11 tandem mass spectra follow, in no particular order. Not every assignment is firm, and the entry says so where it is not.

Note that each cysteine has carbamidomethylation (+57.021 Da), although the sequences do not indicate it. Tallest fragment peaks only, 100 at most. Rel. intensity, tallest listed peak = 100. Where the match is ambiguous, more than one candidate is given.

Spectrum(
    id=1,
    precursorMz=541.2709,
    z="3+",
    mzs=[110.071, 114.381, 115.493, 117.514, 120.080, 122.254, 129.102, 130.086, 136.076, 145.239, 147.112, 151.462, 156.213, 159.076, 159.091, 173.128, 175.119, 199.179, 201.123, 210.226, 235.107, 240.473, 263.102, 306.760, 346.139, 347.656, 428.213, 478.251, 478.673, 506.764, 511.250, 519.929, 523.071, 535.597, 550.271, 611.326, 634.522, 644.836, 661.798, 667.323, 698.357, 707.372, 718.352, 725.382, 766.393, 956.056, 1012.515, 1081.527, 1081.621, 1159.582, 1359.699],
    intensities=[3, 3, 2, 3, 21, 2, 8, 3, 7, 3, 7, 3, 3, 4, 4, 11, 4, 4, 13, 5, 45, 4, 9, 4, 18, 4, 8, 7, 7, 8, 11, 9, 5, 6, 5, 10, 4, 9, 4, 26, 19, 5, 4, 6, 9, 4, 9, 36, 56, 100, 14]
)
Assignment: DFTVFGGSLSGAHAQK (confidence 0.90)
Marked peaks: 110.071: imm H; 120.080: imm F; 129.102: y1-H2O; 130.086: y1-NH3; 147.112: y1; 173.128: internal-TV-CO; 201.123: internal-TV; 235.107: a2; 263.102: b2; 346.139: b3-H2O; 478.251: y10++; 506.764: y11++; 535.597: prec-NH3+++; 611.326: y6; 698.357: y7; 1012.515: y11; 1159.582: y12; 1359.699: y14

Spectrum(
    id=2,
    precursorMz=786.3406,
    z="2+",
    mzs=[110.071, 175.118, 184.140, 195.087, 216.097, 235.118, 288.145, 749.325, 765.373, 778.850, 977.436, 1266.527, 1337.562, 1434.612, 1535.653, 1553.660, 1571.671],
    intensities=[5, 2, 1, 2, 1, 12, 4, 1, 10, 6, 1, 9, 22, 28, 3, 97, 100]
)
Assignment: HPASDSLDAVCEDR (confidence 0.90)
Marked peaks: 110.071: imm H; 175.118: y1; 235.118: b2; 288.145: b3-H2O; 749.325: y6; 977.436: y8; 1266.527: y11; 1337.562: y12; 1434.612: y13; 1571.671: prec

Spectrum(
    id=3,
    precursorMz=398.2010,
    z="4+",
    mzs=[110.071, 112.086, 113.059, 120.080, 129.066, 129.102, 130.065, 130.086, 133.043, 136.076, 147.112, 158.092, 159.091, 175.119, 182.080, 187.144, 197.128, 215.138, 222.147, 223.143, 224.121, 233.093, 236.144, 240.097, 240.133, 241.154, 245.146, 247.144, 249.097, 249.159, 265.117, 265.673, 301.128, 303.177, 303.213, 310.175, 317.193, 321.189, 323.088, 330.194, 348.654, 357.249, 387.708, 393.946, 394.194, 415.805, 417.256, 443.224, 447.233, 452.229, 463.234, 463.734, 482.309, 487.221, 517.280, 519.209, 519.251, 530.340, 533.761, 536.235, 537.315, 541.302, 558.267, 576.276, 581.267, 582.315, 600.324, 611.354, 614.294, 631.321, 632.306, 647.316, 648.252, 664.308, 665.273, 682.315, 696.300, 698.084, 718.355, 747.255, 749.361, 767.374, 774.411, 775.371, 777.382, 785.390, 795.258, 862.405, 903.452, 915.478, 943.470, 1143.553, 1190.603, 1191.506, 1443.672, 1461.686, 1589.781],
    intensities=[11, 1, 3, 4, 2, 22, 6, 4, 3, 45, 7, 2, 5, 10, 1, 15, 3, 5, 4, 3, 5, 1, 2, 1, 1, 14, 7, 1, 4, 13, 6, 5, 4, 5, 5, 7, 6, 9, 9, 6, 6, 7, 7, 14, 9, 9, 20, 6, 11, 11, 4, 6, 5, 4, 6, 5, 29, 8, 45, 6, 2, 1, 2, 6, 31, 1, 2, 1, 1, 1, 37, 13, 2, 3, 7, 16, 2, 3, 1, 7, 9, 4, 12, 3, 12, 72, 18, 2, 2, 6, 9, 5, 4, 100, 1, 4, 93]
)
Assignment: RKWEQSGAAEHYK (confidence 0.99)
Marked peaks: 110.071: imm H; 112.086: imm R-NH3; 129.102: y1-H2O; 130.086: y1-NH3; 136.076: imm Y; 147.112: y1; 159.091: imm W; 224.121: y3++; 236.144: b3++; 310.175: y2; 393.946: prec-NH3++++; 394.194: prec-NH3++++ M+1; 447.233: y3; 463.234: b8-H2O++; 487.221: y9-NH3++; 558.267: y4-H2O; 576.276: y4; 582.315: b4-H2O; 600.324: b4; 647.316: y5; 718.355: y6; 775.371: y7; 862.405: y8; 915.478: a8; 943.470: b8; 1143.553: b10; 1443.672: b12; 1589.781: prec

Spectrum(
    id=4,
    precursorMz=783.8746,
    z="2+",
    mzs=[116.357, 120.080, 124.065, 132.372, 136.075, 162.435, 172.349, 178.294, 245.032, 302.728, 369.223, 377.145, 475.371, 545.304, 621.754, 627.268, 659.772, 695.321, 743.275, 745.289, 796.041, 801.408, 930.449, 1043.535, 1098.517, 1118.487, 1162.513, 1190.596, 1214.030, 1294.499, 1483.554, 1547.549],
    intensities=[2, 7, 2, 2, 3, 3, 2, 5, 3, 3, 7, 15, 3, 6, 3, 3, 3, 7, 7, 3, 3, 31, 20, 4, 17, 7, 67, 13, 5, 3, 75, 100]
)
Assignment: NDFFLEGPFMPPR (confidence 0.90)
Marked peaks: 120.080: imm F; 369.223: y3; 377.145: b3; 801.408: y7; 930.449: y8; 1043.535: y9; 1190.596: y10

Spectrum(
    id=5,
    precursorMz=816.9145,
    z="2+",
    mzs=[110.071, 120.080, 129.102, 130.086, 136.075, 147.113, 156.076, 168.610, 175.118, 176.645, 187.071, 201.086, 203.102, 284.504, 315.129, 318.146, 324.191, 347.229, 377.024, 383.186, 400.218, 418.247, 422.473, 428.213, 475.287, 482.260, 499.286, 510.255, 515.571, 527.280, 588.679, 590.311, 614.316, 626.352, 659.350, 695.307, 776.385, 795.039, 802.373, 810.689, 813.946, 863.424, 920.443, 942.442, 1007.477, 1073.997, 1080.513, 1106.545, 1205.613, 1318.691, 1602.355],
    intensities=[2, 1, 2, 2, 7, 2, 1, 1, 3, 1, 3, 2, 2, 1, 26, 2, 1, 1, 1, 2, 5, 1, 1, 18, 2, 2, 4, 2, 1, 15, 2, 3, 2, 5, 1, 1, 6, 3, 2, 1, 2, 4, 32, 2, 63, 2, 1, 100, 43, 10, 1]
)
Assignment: GEQLVVSGSWDQTVK (confidence 0.99)
Marked peaks: 129.102: y1-H2O; 130.086: y1-NH3; 147.113: y1; 187.071: b2; 315.129: b3; 347.229: y3; 400.218: a4; 428.213: b4; 475.287: y4; 499.286: a5; 510.255: b5-NH3; 527.280: b5; 590.311: y5; 626.352: b6; 776.385: y6; 863.424: y7; 920.443: y8; 1007.477: y9; 1106.545: y10; 1205.613: y11; 1318.691: y12

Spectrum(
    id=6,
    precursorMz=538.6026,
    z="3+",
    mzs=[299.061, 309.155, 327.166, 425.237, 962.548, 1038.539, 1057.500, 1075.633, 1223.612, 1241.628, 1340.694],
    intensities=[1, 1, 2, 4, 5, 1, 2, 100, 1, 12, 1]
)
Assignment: EGSVGEQGTHLQLMK (confidence 0.60)
Marked peaks: 1038.539: y9-NH3; 1223.612: y11-H2O; 1241.628: y11; 1340.694: y12

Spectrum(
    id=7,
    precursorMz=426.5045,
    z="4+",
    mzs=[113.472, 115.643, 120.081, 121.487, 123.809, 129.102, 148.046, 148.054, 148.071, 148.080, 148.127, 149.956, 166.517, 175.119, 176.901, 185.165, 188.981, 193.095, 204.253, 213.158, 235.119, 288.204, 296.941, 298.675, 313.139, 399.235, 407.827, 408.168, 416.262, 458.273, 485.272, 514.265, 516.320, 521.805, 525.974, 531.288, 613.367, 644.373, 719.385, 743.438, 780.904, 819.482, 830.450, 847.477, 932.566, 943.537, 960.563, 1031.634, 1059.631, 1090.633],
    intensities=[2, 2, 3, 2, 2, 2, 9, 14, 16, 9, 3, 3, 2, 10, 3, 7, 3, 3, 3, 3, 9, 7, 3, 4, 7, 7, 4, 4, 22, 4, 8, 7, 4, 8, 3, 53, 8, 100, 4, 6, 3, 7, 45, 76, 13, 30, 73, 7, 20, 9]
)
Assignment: KAGKLDPHLVLDQLR (confidence 0.99)
Marked peaks: 120.081: b3-H2O++; 175.119: y1; 185.165: internal-LV-CO; 213.158: internal-LV; 235.119: internal-PH; 288.204: y2; 298.675: b6-NH3++; 399.235: y3-NH3; 416.262: y3; 514.265: y4-NH3; 521.805: b10-NH3++; 531.288: y4; 613.367: b6; 644.373: y5; 743.438: y6; 819.482: a8; 830.450: b8-NH3; 847.477: b8; 932.566: a9; 943.537: b9-NH3; 960.563: b9; 1031.634: a10; 1059.631: b10; 1090.633: y9

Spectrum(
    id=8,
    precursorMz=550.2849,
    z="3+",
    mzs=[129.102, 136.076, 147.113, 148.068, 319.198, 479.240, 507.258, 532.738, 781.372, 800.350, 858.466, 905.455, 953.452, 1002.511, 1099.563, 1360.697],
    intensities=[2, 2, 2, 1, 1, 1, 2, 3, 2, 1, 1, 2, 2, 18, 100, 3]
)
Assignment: no peptide assigned

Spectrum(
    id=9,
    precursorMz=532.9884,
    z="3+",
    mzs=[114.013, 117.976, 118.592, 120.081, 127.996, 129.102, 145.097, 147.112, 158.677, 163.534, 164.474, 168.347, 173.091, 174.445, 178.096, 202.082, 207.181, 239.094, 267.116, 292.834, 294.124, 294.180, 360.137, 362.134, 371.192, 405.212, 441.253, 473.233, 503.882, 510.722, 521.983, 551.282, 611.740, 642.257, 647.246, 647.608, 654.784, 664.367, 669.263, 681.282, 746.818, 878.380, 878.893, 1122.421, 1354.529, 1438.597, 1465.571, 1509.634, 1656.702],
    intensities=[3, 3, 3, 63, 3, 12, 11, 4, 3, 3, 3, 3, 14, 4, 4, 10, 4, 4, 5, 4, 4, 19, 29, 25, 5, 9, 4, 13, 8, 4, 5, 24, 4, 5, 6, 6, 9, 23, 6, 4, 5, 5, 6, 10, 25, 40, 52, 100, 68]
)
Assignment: unknown

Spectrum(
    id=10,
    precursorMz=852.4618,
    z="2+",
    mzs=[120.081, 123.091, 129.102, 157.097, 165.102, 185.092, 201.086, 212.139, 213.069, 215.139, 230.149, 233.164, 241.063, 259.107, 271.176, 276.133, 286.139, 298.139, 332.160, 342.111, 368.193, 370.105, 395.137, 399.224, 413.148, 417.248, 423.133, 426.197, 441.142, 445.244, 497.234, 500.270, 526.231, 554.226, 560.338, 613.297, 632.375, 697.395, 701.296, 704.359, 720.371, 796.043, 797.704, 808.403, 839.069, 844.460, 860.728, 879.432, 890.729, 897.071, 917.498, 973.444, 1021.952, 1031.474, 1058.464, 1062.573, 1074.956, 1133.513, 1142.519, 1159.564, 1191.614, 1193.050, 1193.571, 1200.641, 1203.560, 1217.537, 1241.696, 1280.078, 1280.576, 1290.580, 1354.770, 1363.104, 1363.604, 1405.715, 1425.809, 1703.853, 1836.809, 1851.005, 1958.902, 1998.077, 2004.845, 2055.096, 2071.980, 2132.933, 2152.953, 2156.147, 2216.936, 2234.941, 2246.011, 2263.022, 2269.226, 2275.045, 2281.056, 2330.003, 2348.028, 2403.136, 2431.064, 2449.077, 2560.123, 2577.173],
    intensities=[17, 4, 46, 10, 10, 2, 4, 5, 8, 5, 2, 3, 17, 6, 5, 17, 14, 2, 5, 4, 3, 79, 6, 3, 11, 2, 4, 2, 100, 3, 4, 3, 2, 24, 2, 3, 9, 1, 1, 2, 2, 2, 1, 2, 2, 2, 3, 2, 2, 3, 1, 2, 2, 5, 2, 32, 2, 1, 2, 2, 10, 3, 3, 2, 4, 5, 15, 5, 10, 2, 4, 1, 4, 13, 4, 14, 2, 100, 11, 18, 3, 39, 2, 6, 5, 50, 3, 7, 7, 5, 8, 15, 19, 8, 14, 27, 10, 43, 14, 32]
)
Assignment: unknown

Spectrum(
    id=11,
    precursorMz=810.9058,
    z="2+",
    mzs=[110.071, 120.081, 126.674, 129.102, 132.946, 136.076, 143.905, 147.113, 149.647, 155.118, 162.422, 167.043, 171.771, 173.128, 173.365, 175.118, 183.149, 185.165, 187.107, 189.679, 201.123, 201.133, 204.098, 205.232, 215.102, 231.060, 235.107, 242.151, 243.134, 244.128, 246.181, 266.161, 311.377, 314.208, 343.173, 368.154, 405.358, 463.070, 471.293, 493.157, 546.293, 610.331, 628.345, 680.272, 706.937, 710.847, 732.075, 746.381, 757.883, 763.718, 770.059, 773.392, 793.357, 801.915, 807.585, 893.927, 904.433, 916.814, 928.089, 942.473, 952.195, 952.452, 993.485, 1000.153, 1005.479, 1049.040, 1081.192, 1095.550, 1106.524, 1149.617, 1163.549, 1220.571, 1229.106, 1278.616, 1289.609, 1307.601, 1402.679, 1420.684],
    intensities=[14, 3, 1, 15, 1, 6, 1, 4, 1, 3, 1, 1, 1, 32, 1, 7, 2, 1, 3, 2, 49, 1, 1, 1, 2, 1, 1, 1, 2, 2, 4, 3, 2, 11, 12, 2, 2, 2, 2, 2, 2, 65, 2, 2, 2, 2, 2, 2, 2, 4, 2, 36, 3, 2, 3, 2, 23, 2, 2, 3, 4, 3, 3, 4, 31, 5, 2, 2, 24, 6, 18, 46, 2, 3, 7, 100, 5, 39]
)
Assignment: not identified

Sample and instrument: The sample was obtained from Mus musculus. Digestion protease: trypsin. MS instrument: Orbitrap Fusion Lumos. Note that fragments of known charge are reported as if singly charged.